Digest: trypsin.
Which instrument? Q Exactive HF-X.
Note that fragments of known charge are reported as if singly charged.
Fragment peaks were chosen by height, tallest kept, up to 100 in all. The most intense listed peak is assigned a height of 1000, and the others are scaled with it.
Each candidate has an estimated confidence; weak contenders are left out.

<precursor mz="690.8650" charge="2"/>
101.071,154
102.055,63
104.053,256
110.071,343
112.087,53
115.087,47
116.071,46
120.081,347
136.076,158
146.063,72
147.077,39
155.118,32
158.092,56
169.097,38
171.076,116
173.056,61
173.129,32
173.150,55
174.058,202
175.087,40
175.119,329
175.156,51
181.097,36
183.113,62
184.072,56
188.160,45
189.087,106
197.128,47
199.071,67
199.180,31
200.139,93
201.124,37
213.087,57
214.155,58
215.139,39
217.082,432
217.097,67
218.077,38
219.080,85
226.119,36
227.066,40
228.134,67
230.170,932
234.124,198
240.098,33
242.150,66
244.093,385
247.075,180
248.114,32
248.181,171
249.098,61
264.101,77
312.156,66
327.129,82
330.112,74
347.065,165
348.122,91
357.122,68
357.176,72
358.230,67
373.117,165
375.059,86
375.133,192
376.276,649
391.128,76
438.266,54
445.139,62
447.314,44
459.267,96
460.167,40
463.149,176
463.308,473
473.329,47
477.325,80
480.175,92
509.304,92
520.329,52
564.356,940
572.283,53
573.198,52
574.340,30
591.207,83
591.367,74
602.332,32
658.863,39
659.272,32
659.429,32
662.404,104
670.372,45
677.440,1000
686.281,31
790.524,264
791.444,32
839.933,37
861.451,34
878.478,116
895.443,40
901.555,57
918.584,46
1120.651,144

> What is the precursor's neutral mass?
Mass (neutral) 1379.715 Da, computed as (m/z − 1.00728) × 2.

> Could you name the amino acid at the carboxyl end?
That is lysine (K).

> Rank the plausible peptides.
* TDMDQIITSK[TMT6plex] | secure

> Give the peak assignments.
{"101.071": "immonium Q", "104.053": "immonium M", "189.087": "a2", "199.071": "b2-H2O", "217.082": "b2", "230.170": "intact tag", "330.112": "b3-H2O", "348.122": "b3", "357.176": "DQI internal", "375.133": "MDQ internal", "376.276": "y1", "445.139": "b4-H2O", "463.149": "b4", "463.308": "y2", "564.356": "y3", "573.198": "b5-H2O", "591.207": "b5", "659.429": "y4-H2O", "677.440": "y4", "686.281": "b6-H2O", "790.524": "y5", "901.555": "y6-NH3", "918.584": "y6"}

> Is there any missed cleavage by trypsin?
No missed cleavages.